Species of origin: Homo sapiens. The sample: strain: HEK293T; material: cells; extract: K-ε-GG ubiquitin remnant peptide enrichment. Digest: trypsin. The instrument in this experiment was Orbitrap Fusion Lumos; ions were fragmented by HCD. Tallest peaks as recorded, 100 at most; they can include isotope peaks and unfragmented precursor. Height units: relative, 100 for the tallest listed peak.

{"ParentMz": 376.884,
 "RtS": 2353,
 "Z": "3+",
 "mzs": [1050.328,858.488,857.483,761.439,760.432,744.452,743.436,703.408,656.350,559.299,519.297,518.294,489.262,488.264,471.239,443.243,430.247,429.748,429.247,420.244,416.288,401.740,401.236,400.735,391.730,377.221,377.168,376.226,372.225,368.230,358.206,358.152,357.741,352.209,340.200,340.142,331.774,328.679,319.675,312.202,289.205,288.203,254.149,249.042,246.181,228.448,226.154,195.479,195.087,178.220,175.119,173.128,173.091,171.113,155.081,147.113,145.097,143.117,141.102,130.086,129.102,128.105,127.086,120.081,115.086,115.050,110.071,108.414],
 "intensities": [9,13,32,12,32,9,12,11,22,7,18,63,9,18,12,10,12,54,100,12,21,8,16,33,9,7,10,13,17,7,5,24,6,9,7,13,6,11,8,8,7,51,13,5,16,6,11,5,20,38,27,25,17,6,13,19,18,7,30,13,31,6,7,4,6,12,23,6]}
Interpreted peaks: 175.119 -> y1 | 288.203 -> y2 | 518.294 -> y4 | 760.432 -> y5 | 857.483 -> y6 | 429.247 -> y6^2 | 173.091 -> b2 | 420.244 -> y6-18^2 | 155.081 -> b2-18 | 254.149 -> b3-18 | 145.097 -> a2 | 289.205 -> y2 isotope | 429.748 -> y6^2 isotope | 430.247 -> y6^2 2nd isotope | 519.297 -> y4 isotope | 761.439 -> y5 isotope | 858.488 -> y6 isotope
Suggested sequence: ATVPK(+114.04)TEIR (firm, 99%)
PTMs: a diglycine remnant of ubiquitin on K5; Chemical formula: C48H85N15O16; Matched intensity: 43%; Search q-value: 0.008; Source protein: Small ribosomal subunit protein eS24 (RPS24, P62847); Species: Homo sapiens